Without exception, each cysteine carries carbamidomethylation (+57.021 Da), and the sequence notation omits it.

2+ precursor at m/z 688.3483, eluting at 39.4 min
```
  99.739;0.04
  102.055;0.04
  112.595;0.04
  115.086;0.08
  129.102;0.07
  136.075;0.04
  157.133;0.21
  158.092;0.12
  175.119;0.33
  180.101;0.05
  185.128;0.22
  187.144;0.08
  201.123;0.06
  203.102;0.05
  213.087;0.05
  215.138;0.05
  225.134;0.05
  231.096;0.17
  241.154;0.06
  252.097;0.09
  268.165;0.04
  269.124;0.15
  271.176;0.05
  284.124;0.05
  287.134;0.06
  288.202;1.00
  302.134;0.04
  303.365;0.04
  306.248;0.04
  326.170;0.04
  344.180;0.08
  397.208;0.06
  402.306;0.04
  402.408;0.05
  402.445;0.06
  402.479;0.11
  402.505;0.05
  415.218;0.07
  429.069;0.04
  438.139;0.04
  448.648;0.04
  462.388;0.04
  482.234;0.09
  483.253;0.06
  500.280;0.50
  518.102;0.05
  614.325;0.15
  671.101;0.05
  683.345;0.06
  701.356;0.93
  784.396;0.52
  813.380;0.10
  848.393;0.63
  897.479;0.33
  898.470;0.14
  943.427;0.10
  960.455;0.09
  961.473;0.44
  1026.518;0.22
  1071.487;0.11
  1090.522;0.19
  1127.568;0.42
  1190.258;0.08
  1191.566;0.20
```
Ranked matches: {"IATELM[Oxidation]SNPDLR": "99%"}
Molecular formula: C57H98N16O21S
Intensity explained: 76%
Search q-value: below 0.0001
Measured neutral mass: 1374.682 Da
Peak labels: 288.20 y(2), 701.36 y(6), 848.39 y(7), 784.40 y(7)-CH4SO, 500.28 y(4), 961.47 y(8), 1127.57 y(10)-CH4SO, 897.48 y(8)-CH4SO, 175.12 y(1), 185.13 b(2), 1026.52 y(9)-CH4SO, 157.13 a(2), 1191.57 y(10), 1090.52 y(9), 231.10 internal TE, 614.33 y(5), 158.09 y(1)-NH3, 344.18 internal TEL, 415.22 b(4), 397.21 b(4)-H2O, 683.35 y(6)-H2O, 483.25 y(4)-NH3, 284.12 internal ATE-H2O, 213.09 internal PD, 271.18 y(2)-NH3, 203.10 internal TE-CO, 268.17 b(3)-H2O, 326.17 internal PDL, 302.13 internal ATE, 102.06 immonium E

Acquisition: Sampled organism(s): Schistosoma mansoni. Sample details: material: esophageal fragment of adult worm; time: adult, 45 days after mouse infection. The protease here was trypsin. Data acquired on Q Exactive HF.